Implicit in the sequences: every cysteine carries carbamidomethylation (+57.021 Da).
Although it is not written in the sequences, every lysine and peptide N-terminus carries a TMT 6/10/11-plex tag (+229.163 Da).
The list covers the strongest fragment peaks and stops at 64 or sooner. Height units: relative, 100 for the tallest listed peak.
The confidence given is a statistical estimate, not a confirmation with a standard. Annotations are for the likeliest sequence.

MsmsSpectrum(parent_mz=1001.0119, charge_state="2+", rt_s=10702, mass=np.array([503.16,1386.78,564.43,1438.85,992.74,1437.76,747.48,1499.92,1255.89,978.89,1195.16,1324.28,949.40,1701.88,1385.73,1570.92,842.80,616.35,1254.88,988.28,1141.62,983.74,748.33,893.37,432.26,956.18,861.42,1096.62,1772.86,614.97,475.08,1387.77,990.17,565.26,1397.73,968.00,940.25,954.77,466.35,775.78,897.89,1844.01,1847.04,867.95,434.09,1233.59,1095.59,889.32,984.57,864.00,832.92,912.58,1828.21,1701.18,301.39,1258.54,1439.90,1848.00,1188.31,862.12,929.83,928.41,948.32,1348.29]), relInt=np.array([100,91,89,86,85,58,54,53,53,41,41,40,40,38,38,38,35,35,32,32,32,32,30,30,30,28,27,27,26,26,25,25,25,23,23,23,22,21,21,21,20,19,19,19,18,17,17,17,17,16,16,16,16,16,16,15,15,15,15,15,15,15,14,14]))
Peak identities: 564.43 (y4), 1254.88 (y10), 1385.73 (y11 +M), 301.39 (b1 +A), 432.26 (b2 +M), 503.16 (b3 +A), 616.35 (b4 +I), 747.48 (b5 +M), 861.42 (b6 +N), 948.32 (b7 +S), 1095.59 (b8 +F), 1437.76 (b11 +IND), 565.26 (y4 isotope), 748.33 (b5 isotope)
Top hit: AMAIMNSFINDIFER
Confidence: 0.99
Elemental formula: C86[13C]4H142N21[15N]O25S2 | Calculated monoisotopic mass: 2000.0062 Da | Explained intensity: 28% | Backbone bonds with an ion: 9 of 14 | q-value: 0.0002 | Species: Paratrimastix pyriformis | Residues whose order the peaks leave open: I9-D11, I12-R15

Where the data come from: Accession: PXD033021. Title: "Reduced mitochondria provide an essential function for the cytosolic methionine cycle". The sample originates from Paratrimastix pyriformis. Protease: trypsin. Mass spectrometer: Orbitrap Fusion. Fragmentation method: CID. Fragment masses are of low resolution, good to about 0.5 m/z.